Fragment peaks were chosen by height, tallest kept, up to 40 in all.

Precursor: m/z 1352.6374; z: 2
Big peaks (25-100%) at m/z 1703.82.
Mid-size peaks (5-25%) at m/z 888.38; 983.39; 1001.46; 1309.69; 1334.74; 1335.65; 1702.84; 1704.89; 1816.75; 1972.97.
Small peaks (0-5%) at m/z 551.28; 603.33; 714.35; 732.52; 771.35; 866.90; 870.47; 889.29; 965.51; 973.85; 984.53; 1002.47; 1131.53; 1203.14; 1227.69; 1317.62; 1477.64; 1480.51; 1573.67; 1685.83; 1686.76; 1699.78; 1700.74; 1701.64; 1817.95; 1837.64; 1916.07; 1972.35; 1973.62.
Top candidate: SPDVGLYGVIPEC(+57.02)GETYQSDLAEAK(+6.02)
Probability correct: 0.90
Competing matches: -
Elemental formula: C111[13C]6H180N28O43S; Error: -2.9 ppm; Intensity explained: 73%; Neutral mass: 2703.260 Da; Order not fixed by the main ion series: S1-D3, V4-Y7, P11-E12, G14-E15, T16-K25
Fragment assignments:
mz,ion
1703.82,y15
1816.75,y16
1001.46,b10
1704.89,y15 isotope
983.39,b10-H2O
1972.97,y18
888.38,b9
870.47,b9-H2O
1817.95,y16 isotope
1477.64,y13
1002.47,b10 isotope
771.35,b8-H2O
1131.53,y10
714.35,b7-H2O
1203.14,y22^2+
1685.83,y15-H2O
732.52,b7
1916.07,y17
1317.62,y12
889.29,b9 isotope
551.28,b6-H2O
1227.69,b12
1573.67,b15

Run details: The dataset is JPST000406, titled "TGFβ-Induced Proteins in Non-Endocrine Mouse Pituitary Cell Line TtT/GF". Source species: Mus musculus. Protease for the digest: trypsin. Acquisition instrument: LTQ Orbitrap. Fragment tolerance: 0.5 m/z.